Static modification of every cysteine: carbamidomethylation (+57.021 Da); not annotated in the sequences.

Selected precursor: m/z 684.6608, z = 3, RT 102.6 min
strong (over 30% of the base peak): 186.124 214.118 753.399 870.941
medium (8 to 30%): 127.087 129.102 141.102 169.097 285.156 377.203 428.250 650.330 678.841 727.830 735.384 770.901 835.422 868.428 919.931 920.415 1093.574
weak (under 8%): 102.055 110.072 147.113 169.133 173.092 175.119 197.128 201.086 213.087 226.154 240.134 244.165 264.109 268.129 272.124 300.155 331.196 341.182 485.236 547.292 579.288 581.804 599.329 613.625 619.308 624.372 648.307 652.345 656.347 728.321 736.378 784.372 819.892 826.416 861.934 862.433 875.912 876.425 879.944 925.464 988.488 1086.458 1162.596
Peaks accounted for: 175.119 = y1, 186.124 = y3 2+, 599.329 = y7, 656.347 = y8, 753.399 = y9, 377.203 = y9 2+, 868.428 = y10, 1093.574 = y12, 547.292 = y12 2+, 727.830 = y15 2+, 784.372 = y16 2+, 819.892 = y17 2+, 919.931 = y19 2+, 613.625 = y19 3+, 214.118 = b2, 285.156 = b3, 485.236 = b5, 736.378 = y9-NH3, 1162.596 = y13-H3PO4, 581.804 = y13-H3PO4 2+, 650.330 = y14-H3PO4 2+, 678.841 = y15-H3PO4 2+, 735.384 = y16-H3PO4 2+, 770.901 = y17-H3PO4 2+, 835.422 = y18-H3PO4 2+, 870.941 = y19-H3PO4 2+, 268.129 = b3-NH3, 169.133 = internal PV-CO, 173.092 = internal AE-CO, 197.128 = internal PV, 201.086 = internal AE, 213.087 = internal DP, 226.154 = internal PK, 272.124 = internal AEA, 300.155 = internal VAE, 341.182 = internal PKD, 102.055 = imm(E), 110.072 = imm(H)
Best hit: NVAEALGHS[+79.9663]PKDPGGGGGPVR
Certainty: firm, 99%
Not ruled out: nothing close
From protein: Interferon regulatory factor 2-binding protein 1 (IRF2BP1, Q8IU81)
Organism: Homo sapiens
Measured neutral mass: 2050.961 Da
Stretches of unproven order: N1-V2, G7-S9, P10-K11, P19-V20

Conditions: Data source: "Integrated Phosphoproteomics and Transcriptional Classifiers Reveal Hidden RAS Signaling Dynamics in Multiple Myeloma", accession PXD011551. The material is from Homo sapiens. Sample conditions: health: multiple myeloma; strain: AMO-1; extract: phosphopeptide enrichment (Fe3+-IMAC). Digestion of the proteins employed trypsin. Measured on Q Exactive Plus (HCD).